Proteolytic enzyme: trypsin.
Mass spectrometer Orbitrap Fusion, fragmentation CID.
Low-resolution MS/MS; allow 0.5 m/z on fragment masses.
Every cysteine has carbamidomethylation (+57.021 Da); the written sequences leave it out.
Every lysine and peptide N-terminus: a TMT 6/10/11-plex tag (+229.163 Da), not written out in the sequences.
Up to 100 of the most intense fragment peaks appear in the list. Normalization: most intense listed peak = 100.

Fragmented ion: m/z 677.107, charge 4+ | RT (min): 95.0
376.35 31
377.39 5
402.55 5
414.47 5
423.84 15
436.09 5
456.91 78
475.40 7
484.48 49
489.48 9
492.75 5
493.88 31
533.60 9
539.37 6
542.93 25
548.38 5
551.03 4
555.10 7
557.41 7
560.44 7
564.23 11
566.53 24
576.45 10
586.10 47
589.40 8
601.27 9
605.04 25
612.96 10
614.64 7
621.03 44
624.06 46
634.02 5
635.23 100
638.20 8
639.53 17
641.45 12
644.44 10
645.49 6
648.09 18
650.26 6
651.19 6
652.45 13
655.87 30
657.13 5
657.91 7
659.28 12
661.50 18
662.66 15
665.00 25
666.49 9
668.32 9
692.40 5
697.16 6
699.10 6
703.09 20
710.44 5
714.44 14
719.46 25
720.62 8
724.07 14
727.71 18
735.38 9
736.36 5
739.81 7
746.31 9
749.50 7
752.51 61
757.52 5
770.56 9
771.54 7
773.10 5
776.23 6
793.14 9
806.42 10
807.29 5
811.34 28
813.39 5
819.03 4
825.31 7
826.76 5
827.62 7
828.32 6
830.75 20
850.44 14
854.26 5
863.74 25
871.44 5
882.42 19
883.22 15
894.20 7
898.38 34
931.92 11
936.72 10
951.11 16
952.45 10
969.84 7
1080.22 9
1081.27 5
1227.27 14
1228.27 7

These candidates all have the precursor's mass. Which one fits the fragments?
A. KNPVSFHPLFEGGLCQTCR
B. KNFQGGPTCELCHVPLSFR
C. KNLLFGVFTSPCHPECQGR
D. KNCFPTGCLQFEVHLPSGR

A. Series b and y, matched ions: 23 for A, 2 for B, 9 for C and 5 for D.

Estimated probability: 95%
Identified fragments: y3 +TCR 436.09, y4 +Q 564.23, y12^2 719.46, b6^2 566.53, b7^2 +H 635.23, b9^3 +PL 493.88, b10^3 +F 542.93, b11^3 +E 586.10, b13^3 +GG 624.06, a3 770.56